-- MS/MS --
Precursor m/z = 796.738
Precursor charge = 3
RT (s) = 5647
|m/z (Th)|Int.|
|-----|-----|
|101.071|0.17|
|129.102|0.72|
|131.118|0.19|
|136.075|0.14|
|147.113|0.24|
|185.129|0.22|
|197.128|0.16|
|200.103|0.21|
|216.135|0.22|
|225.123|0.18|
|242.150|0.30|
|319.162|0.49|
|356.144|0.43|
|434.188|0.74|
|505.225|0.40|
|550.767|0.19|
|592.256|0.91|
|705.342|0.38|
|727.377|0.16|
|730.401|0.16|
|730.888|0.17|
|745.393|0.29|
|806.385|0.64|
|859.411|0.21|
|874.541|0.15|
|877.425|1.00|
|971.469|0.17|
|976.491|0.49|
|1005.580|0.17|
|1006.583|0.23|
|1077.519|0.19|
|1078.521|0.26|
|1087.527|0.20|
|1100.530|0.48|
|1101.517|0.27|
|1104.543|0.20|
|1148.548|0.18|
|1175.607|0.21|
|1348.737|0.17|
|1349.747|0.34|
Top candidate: MSKPVTTPEEIAQVATISAN[Deamidated]GDK
Conf.: very strong, 99%
Next best: n/a
PTMs: deamidation on N20
Elemental formula: C101H170N26O38S
Share of listed intensity explained: 76%
Bond coverage: 14 of 22
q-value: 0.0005
Order not shown by the fragments: M1-T7, P8-E9, G21-D22
What each peak is: 877.43 y9 | 592.26 y6 | 434.19 y4 | 129.10 y1-H2O | 806.39 y8 | 976.49 y10 | 319.16 y3 | 1100.53 b10 | 356.14 int(PEE) | 505.23 y5 | 705.34 y7 | 745.39 b7 | 147.11 y1 | 185.13 int(IA) | 216.14 int(SK) | 859.41 y9-H2O | 1175.61 y12 | 200.10 int(AQ) | 1104.54 y11 | 1087.53 y11-NH3 | 550.77 b10^2 | 971.47 b9 | 101.07 immonium Q | 197.13 int(PV) | 727.38 b7-H2O

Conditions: The origin of the sample is Dreissena rostriformis bugensis. Proteins were proteolysed with trypsin. Recorded on Q Exactive HF-X.